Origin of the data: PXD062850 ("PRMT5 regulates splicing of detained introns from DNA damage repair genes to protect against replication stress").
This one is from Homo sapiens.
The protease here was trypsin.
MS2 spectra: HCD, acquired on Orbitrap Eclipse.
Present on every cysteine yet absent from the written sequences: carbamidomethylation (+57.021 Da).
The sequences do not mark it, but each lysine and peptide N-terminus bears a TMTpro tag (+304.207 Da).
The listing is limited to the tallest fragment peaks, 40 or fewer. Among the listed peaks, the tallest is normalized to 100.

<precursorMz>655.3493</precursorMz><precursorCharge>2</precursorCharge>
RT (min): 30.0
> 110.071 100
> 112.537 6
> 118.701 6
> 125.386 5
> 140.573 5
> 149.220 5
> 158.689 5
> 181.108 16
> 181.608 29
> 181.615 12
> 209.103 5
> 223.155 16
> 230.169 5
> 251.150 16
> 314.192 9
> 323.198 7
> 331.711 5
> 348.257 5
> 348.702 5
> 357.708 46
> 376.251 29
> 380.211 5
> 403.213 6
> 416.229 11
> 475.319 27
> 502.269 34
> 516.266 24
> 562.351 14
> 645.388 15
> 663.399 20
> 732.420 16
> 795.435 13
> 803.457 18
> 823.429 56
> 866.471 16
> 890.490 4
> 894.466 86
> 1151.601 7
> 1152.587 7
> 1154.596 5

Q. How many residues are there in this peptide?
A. It has 9 residues.

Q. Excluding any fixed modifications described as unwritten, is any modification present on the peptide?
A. No, none.

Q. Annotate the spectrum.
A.
Imm-H	110.071
int. AH-CO	181.108
int. AH	209.103
int. HL-CO	223.155
int. HL	251.150
a1	348.257
b1	376.251
y3	416.229
b2	475.319
b7++	516.266
b3	562.351
b4-H2O	645.388
b4	663.399
a5	795.435
b5	823.429
a6	866.471
b6	894.466

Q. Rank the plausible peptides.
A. AVSTCAHLF - confident, 99%

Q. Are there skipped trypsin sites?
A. Missed sites: 0.

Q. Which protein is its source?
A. Vacuolar protein sorting-associated protein 35 (VPS35, Q96QK1), residues 669 to 677.

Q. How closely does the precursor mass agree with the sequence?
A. The deviation from the calculated m/z of 655.3483 is +1.5 ppm.

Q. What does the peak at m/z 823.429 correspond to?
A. For m/z 823.429, the assignment is b5: the first 5 residues (AVSTC), charge 1+.